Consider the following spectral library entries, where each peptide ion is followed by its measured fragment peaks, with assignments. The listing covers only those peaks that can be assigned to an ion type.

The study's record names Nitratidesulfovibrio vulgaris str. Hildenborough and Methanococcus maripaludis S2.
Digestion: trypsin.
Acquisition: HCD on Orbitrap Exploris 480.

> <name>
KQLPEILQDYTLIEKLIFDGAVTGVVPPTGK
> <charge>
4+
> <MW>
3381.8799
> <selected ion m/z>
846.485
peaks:
(120.081 190)[b2-H2O^2+]  (129.103 300)[y1-H2O]  (136.076 126)[imm(Y)]  (187.144 148)[int(TL-CO)]  (201.125 130)[int(VT)]
(215.141 67)[int(TL)]  (258.147 58)[int(EK)]  (370.246 101)[b3]  (499.288 1000)[y5]  (598.357 278)[y6]
(665.357 57)[b11^2+]  (697.422 76)[y7]  (709.426 119)[b6]  (754.450 405)[y8]  (822.510 63)[b7]
(855.498 347)[y9]  (954.574 72)[y10]  (963.543 82)[b16^2+]  (1020.102 89)[b17^2+]  (1020.596 150)[b17^2+ isotope]
(1048.579 67)[b9-NH3]  (1060.570 128)[b29^3+]  (1065.590 75)[b9]  (1179.652 70)[b20^2+]  (1180.160 122)[b20^2+ isotope]
(1208.640 120)[y23-NH3^2+]  (1215.178 150)[b21^2+]  (1215.674 276)[b21^2+ isotope]  (1228.662 61)[b10]  (1442.779 57)[b12]
Certainty: almost certain, 99%

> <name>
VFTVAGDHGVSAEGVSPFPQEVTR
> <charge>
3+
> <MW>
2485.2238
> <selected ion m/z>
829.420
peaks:
(120.081 182)[imm(F)]  (129.103 68)[int(GV-CO)]  (157.098 47)[int(GV)]  (175.120 49)[y1]  (185.093 56)[int(SP)]
(217.134 127)[int(PF-CO)]  (219.150 175)[a2]  (244.133 37)[y4-NH3^2+]  (245.130 83)[int(PF)]  (247.145 116)[b2]
(330.184 71)[b3-H2O]  (332.162 44)[int(SPF)]  (345.141 37)[int(SAEG)]  (348.194 80)[b3]  (365.200 251)[y6^2+]
(375.239 39)[y3]  (429.254 41)[b4-H2O]  (438.734 95)[y7^2+]  (487.261 168)[y8^2+]  (504.282 44)[y4]
(530.778 198)[y9^2+]  (632.340 46)[y5]  (655.315 77)[b14-H2O^2+]  (664.319 61)[b14^2+]  (729.392 732)[y6]
(827.412 31)[b8]  (876.462 147)[y7]  (884.433 46)[b9]  (973.515 1000)[y8]  (983.500 134)[b10]
(1020.499 47)[y20^2+]  (1060.547 530)[y9]  (1070.529 78)[b11]  (1120.563 105)[y22^2+]  (1141.564 57)[b12]
(1159.622 30)[y10]  (1216.634 77)[y11]  (1270.614 87)[b13]  (1327.636 272)[b14]  (1398.713 35)[y13-H2O]
(1426.705 125)[b15]  (1495.724 57)[b16-H2O]  (1513.737 69)[b16]
Certainty: almost certain, 99%

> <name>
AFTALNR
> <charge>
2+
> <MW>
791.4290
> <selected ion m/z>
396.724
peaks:
(112.088 19)[imm(R-NH3)]  (120.081 690)[imm(F)]  (145.098 40)[int(TA-CO)]  (155.082 31)[int(TA-H2O)]  (157.134 267)[int(AL-CO)]
(173.093 36)[int(TA)]  (175.120 92)[y1]  (185.129 46)[int(AL)]  (191.119 527)[a2]  (219.114 137)[b2]
(221.130 29)[int(FT-CO)]  (249.125 22)[int(FT)]  (272.136 40)[y2-NH3]  (278.666 24)[y5-H2O^2+]  (289.163 51)[y2]
(302.153 32)[b3-H2O]  (320.162 32)[b3]  (352.200 155)[y6-H2O^2+]  (385.221 21)[y3-NH3]  (387.718 76)[precursor-H2O^2+]
(402.248 210)[y3]  (473.284 347)[y4]  (556.324 26)[y5-H2O]  (557.308 49)[y5-NH3]  (574.333 1000)[y5]
(703.394 59)[y6-H2O]  (721.400 56)[y6]
Certainty: almost certain, 99%

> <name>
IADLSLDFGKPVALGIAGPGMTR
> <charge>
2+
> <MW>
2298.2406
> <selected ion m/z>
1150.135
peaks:
(175.119 31)[y1]  (186.124 32)[int(GK)]  (201.124 20)[int(LS)]  (300.156 128)[b3]  (316.151 40)[int(DLS)]
(333.193 29)[int(FGK)]  (385.246 39)[a4]  (387.189 26)[int(ADLS)]  (413.241 40)[b4]  (429.235 33)[int(DLSL)]
(472.278 19)[a5]  (482.262 104)[b5-H2O]  (500.273 69)[b5]  (544.261 36)[y5-NH3]  (561.288 53)[y5]
(595.346 25)[b6-H2O]  (613.356 30)[b6]  (618.305 107)[y6]  (684.400 25)[y14^2+]  (689.342 110)[y7]
(710.375 29)[b7-H2O]  (728.384 135)[b7]  (786.441 78)[y16^2+]  (802.427 28)[y8]  (843.956 31)[y17^2+]
(857.439 24)[b8-H2O]  (859.448 164)[y9]  (875.456 54)[b8]  (900.496 41)[y18^2+]  (914.460 21)[b9-H2O]
(932.476 34)[b9]  (944.016 68)[y19^2+]  (972.534 80)[y10]  (1000.556 110)[y20^2+]  (1042.549 19)[b10-H2O]
(1043.567 117)[y11]  (1058.073 63)[y21^2+]  (1060.569 62)[b10]  (1093.594 27)[y22^2+]  (1141.126 83)[precursor-H2O^2+]
(1142.636 44)[y12]  (1239.691 1000)[y13]  (1256.688 26)[b12]  (1367.792 68)[y14]  (1424.810 191)[y15]
(1440.819 19)[b14]  (1571.875 107)[y16]  (1686.908 86)[y17]  (1799.988 23)[y18]
Certainty: almost certain, 99%

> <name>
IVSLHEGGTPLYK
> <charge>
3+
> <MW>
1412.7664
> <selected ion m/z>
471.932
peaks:
(110.072 274)[imm(H)]  (129.103 354)[y1-H2O]  (130.087 160)[y1-NH3]  (136.076 258)[imm(Y)]  (147.113 267)[y1]
(185.166 1000)[a2]  (211.146 50)[int(PL)]  (213.161 262)[b2]  (251.153 58)[int(LH)]  (267.109 94)[int(HE)]
(310.177 308)[y2]  (320.174 78)[int(SLH-H2O)]  (338.183 201)[int(SLH)]  (437.256 74)[int(VSLH)]  (467.224 95)[int(SLHE)]
(501.258 851)[y9^2+]  (520.315 205)[y4]  (557.799 90)[y10^2+]  (601.315 517)[y11^2+]  (641.843 101)[y12-H2O^2+]
(650.851 406)[y12^2+]  (735.406 328)[y7]  (864.451 439)[y8]  (1001.509 154)[y9]
Certainty: almost certain, 99%